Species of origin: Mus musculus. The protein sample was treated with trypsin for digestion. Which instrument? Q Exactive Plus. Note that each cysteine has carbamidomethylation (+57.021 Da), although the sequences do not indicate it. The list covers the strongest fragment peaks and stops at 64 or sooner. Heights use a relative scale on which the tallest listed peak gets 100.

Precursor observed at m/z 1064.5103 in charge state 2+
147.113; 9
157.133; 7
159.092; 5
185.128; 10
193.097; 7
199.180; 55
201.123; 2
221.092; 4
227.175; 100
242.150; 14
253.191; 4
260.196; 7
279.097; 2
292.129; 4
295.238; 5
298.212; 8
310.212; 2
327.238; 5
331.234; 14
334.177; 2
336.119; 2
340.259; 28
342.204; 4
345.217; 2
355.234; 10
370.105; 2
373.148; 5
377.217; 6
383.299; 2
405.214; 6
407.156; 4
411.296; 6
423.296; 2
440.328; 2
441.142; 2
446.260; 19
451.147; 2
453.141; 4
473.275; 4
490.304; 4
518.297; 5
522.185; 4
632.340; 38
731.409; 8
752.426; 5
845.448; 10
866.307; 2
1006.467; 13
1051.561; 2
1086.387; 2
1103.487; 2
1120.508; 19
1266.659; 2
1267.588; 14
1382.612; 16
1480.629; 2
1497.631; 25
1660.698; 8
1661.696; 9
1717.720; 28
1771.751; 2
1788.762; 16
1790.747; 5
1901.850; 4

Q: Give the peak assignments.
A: 147.113 is y1 +K | 260.196 is y2 +L | 331.234 is y3 +A | 446.260 is y4 +D | 632.340 is y5 +W | 731.409 is y6 +V | 1006.467 is y8 +CS(fo) | 1120.508 is y9 +N | 1267.588 is y10 +F | 1382.612 is y11 +D | 1497.631 is y12 +D | 1660.698 is y13 +Y | 1717.720 is y14 +G | 1788.762 is y15 +A | 1901.850 is y16 +L | 227.175 is b2 +LL | 340.259 is b3 +L | 411.296 is b4 +A | 1103.487 is y9-NH3 | 199.180 is a2 | 383.299 is a4 | 157.133 is int(LA-CO) | 185.128 is int(LA) | 193.097 is int(GY-CO) | 221.092 is int(GY) | 242.150 is int(LAG) | 279.097 is int(YD) | 292.129 is int(AGY) | 298.212 is int(LLA) | 336.119 is int(GYD) | 355.234 is int(LLAG) | 373.148 is int(WDA) | 405.214 is int(LAGY) | 407.156 is int(AGYD) | 451.147 is int(GYDD) | 159.092 is immonium W | 1661.696 is y13 13C

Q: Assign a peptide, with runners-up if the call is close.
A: LLLAGYDDFNCS(fo)VWDALK [0.90]

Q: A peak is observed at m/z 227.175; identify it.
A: m/z 227.175, ion b2, the first 2 residues (LL), charge 1+.

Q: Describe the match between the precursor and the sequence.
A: +3.6 ppm, based on a calculated m/z of 1064.5064.